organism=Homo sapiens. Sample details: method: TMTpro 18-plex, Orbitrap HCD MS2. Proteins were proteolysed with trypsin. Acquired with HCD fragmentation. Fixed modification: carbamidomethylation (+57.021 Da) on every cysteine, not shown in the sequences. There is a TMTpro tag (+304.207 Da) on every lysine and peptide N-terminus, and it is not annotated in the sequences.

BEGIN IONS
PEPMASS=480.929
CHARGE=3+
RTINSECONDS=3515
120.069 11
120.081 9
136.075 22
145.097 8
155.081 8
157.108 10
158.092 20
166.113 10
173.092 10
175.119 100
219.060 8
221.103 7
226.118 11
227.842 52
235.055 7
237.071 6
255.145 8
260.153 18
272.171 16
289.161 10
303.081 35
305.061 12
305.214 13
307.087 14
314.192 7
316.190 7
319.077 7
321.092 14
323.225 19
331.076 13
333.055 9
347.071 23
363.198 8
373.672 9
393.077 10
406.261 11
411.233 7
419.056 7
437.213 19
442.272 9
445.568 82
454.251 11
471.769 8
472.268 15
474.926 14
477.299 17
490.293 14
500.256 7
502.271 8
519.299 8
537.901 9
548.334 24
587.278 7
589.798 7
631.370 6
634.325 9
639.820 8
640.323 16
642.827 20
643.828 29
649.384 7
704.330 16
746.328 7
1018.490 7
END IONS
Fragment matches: 175.119 = y1 | 166.113 = y2²⁺ | 519.299 = y4 | 260.153 = y4²⁺ | 634.325 = y5 | 406.261 = b1 | 477.299 = b2 | 548.334 = b3 | 649.384 = b4 | 157.108 = y1-H2O | 158.092 = y1-NH3 | 314.192 = y2-NH3 | 502.271 = y4-NH3 | 704.330 = y6-NH3 | 1018.490 = y10-NH3 | 631.370 = b4-H2O | 474.926 = p-H2O³⁺ | 305.214 = whole tag
Suggested sequence: TAATASDSTRR
How sure: 99%
PTMs: only the fixed ones; Elemental formula: C51[13C]7H102N18[15N]2O22; Calculated mass: 1439.7653 Da; Intensity explained: 32%; Bonds covered: 8 of 10; Protein: NEDD8-conjugating enzyme UBE2F (UBE2F, Q969M7); Neutral mass: 1439.765 Da; Order taken from the database: A5-S6, S8-T9